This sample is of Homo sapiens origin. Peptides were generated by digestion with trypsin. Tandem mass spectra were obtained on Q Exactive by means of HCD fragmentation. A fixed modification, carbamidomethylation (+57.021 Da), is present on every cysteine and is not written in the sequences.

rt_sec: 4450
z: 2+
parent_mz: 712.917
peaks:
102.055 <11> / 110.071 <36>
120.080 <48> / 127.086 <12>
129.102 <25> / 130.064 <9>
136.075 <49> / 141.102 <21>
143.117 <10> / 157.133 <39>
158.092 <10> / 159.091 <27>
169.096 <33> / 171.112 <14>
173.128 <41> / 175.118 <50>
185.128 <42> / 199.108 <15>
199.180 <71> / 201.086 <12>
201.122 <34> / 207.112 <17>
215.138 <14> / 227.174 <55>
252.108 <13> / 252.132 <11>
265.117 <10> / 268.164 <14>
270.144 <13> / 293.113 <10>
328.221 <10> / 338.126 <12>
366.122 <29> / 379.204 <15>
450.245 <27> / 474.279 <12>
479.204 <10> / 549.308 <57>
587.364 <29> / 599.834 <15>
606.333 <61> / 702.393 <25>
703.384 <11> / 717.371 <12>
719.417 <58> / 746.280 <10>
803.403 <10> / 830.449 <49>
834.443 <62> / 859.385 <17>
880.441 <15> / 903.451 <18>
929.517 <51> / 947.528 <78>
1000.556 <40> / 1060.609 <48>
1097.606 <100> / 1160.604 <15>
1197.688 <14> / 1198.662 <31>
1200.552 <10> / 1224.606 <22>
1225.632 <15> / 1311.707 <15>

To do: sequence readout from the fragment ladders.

At charge 2+, a precursor m/z of 712.917 gives a neutral mass of 1423.819 Da.

In the y series, reading runs from the C-terminus and begins at water plus a proton (19.018):
y1 175.118: +156.100 = R
y3 474.279: +299.161 = a gap that may be L/I + W (this step gives no order)
y4 587.364: +113.085 = L/I
y5 702.393: +115.029 = D
y6 830.449: +128.056 = Q
y7 929.517: +99.068 = V
y8 1000.556: +71.039 = A
y9 1097.606: +97.050 = P
y10 1198.662: +101.056 = T
Gap from the last y ion to MH+: 226.16 = possibly L/I + L/I

Here is the b series, read from the N-terminus and starting from a proton (1.007):
b2 227.174: +226.167 = possibly L/I + L/I
b3 328.221: +101.047 = T

Partial sequence: [gap 226.167]TPAVQDL[gap 299.161]R. Each L may be isoleucine.

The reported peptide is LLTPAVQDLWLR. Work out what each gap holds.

LL weighs 226.168, for the gap of 226.167.
WL weighs 299.163, for the gap of 299.161.
Its calculated mass is 1423.819 Da, and the precursor gives 1423.819.

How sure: near certain, 99%
Fragment ions:
158.092	y1-NH3+
159.091	imm. W
175.118	y1+
199.180	a2+
227.174	b2+
252.132	internal TPA-H2O
268.164	internal PAV
270.144	internal TPA
328.221	b3+
474.279	y3+
549.308	y9++
587.364	y4+
599.834	y10++
702.393	y5+
830.449	y6+
929.517	y7+
1000.556	y8+
1097.606	y9+
1198.662	y10+